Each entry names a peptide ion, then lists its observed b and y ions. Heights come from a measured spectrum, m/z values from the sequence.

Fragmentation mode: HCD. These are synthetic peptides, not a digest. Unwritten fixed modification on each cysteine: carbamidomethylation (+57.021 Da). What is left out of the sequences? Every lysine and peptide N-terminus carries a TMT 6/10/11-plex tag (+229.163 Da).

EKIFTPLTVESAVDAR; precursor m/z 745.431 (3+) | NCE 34
175.119 100 y1
246.156 999 y2
358.739 80 b2++
359.213 30 b1
361.183 30 y3
415.281 100 b3++
460.251 20 y4
488.815 270 b4++
539.339 440 b5++
587.865 20 b6++
618.321 120 y6
644.407 160 b7++
694.931 160 b8++
716.471 20 b2
744.466 60 b9++
747.363 120 y7
808.987 70 b10++
829.555 20 b3
846.432 70 y8
852.503 30 b11++
938.541 20 y15++
947.479 110 y9
976.623 30 b4
995.069 50 b14++
1030.588 10 b15++
1060.563 20 y10
1077.671 50 b5
1157.616 100 y11
1258.664 20 y12

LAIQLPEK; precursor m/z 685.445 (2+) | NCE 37
343.254 340 b1
376.276 280 y1
414.291 490 b2
505.318 40 y2
527.375 330 b3
602.371 999 y3
655.434 609 b4
715.455 280 y4
768.518 340 b5
843.514 160 y5
956.598 100 y6
994.613 30 b7
1027.635 150 y7

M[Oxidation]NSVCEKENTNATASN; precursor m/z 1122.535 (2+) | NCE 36
133.061 171 y1
220.093 292 y2
377.206 463 b1
392.178 122 y4
491.249 171 b2
578.281 341 b3
677.349 317 b4
726.865 292 b8++
783.886 244 b9++
834.410 317 b10++
877.415 195 y14++
891.432 999 b11++
926.950 779 b12++
966.422 244 b6
977.474 901 b13++
1012.993 536 b14++
1056.509 439 b15++
1278.649 341 y10
1407.691 146 y11
1567.722 244 y12

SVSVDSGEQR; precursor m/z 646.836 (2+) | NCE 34
175.119 310 y1
303.178 629 y2
317.202 260 b1
416.271 200 b2
503.303 140 b3
576.274 999 y5
602.371 160 b4
691.301 50 y6
717.398 849 b5
790.369 40 y7
804.430 120 b6
861.452 160 b7
877.401 210 y8
976.469 110 y9
990.494 529 b8
1118.553 120 b9

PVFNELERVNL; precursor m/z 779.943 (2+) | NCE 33
246.145 100 y2
426.291 250 b2
501.314 220 y4
573.360 170 b3
607.840 430 b8++
657.374 260 b9++
687.403 110 b4
714.396 999 b10++
743.441 220 y6
816.445 509 b5
872.484 100 y7
929.529 160 b6
986.527 180 y8
1058.572 230 b7
1133.595 210 y9

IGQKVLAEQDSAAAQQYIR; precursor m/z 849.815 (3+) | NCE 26
175.119 250 y1
288.203 40 y2
343.254 200 b1
400.276 40 b2
443.300 130 b4++
451.266 60 y3
492.834 370 b5++
549.376 589 b6++
579.325 70 y4
584.895 450 b7++
625.810 10 y11++
649.416 589 b8++
707.383 80 y5
713.445 360 b9++
770.959 999 b10++
778.421 160 y6
814.475 230 b11++
885.512 250 b13++
920.495 110 y8
921.030 160 b14++
984.661 20 b5
985.060 90 b15++
1007.527 350 y9
1010.555 30 y16++
1049.089 80 b16++
1103.095 190 y18++
1122.554 130 y10
1187.163 90 b18++
1250.612 120 y11
1297.824 20 b8
1379.655 80 y12
1450.692 90 y13

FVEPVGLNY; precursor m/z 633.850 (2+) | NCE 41
182.081 60 y1
296.124 50 y2
377.239 290 b1
476.307 320 b2
605.350 999 b3
702.402 190 b4
801.471 170 b5
858.492 380 b6
971.576 20 b7

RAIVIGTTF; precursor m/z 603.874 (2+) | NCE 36
166.086 759 y1
267.134 999 y2
335.234 500 b4++
368.182 31 y3
386.271 166 b1
391.776 500 b5++
420.287 749 b6++
457.308 385 b2
470.811 926 b7++
521.335 624 b8++
538.287 42 y5
570.393 323 b3
669.461 978 b4
782.545 531 b5
839.566 822 b6
940.614 448 b7
1041.662 114 b8